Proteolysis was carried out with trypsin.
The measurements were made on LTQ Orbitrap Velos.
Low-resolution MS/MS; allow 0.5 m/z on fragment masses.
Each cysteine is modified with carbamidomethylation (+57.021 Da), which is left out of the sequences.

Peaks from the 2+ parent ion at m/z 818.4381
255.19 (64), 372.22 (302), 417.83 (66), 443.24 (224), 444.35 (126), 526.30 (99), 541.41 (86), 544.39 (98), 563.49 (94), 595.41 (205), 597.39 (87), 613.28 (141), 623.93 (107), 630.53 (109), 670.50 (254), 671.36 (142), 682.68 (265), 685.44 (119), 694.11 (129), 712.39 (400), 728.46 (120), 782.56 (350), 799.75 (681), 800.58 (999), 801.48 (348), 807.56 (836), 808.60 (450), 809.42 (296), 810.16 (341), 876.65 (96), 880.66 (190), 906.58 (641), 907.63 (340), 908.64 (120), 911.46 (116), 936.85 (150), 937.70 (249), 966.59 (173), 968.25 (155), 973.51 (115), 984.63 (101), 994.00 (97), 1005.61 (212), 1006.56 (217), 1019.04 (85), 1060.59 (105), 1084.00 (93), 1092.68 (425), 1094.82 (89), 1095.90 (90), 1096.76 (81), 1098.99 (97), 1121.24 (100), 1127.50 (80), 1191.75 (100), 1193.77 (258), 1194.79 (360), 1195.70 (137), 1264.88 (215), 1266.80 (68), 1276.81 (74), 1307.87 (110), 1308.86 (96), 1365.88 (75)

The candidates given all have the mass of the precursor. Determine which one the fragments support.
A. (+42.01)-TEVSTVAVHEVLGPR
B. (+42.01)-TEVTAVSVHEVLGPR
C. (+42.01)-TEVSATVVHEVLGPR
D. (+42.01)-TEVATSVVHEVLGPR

(+42.01)-TEVATSVVHEVLGPR, listed as D.

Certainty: very high
Identified fragments: 255.19 = b2-H2O, 372.22 = b3, 443.24 = b4, 526.30 = b5-H2O, 541.41 = y5, 544.39 = b5, 597.39 = y11^2+, 613.28 = b6-H2O, 670.50 = y6, 671.36 = y6 isotope, 682.68 = y13^2+, 712.39 = b7-H2O, 807.56 = y7, 808.60 = y7 isotope, 906.58 = y8, 907.63 = y8 isotope, 966.59 = b9, 1005.61 = y9, 1092.68 = y10, 1193.77 = y11, 1194.79 = b11, 1195.70 = b11 isotope, 1264.88 = y12, 1307.87 = b12, 1308.86 = b12 isotope